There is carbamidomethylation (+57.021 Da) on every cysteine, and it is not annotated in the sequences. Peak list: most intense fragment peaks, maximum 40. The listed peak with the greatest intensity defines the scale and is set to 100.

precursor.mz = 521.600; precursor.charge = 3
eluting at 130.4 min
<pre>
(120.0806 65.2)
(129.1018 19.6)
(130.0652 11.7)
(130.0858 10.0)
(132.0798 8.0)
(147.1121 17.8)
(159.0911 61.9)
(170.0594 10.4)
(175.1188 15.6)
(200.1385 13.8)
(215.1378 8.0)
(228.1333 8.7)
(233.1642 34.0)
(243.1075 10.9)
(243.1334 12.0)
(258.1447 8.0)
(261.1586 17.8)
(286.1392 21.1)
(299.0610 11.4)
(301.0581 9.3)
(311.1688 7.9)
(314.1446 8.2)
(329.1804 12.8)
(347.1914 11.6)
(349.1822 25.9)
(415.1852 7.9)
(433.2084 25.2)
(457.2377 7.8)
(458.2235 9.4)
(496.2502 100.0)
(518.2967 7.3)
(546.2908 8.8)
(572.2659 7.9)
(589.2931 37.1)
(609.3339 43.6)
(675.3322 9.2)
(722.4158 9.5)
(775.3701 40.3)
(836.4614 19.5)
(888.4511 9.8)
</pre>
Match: FLGDIEIWNQAEK
Confidence: 99%
Modifications: none; Calculated mass: 1561.7777 Da; Explained intensity: 61%; Protein: Threonine--tRNA ligase 1, cytoplasmic (Tars1, Q9D0R2); Species: Mus musculus
Fragment assignments: [(147.1121, "y1"), (347.1914, "y3"), (589.2931, "y5"), (775.3701, "y6"), (888.4511, "y7"), (261.1586, "b2"), (433.2084, "b4"), (546.2908, "b5"), (675.3322, "b6"), (129.1018, "y1-H2O"), (130.0858, "y1-NH3"), (258.1447, "y2-H2O"), (329.1804, "y3-H2O"), (457.2377, "y4-H2O"), (458.2235, "y4-NH3"), (572.2659, "y5-NH3"), (233.1642, "a2"), (518.2967, "a5"), (215.1378, "internal IE-CO"), (243.1075, "internal NQ"), (243.1334, "internal IE"), (286.1392, "internal LGD"), (314.1446, "internal NQA"), (120.0806, "imm(F)"), (159.0911, "imm(W)")]

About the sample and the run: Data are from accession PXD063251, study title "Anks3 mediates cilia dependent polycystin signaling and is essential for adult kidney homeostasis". organism=Mus musculus. Sample conditions: strain: Pkd1 flox/flox; Pax8rtTA; TetOCre; material: primary kidney cell culture; extract: anti-Anks3 immunoprecipitate, 75 kDa gel band. The digesting enzyme was trypsin. Run on Q Exactive Plus.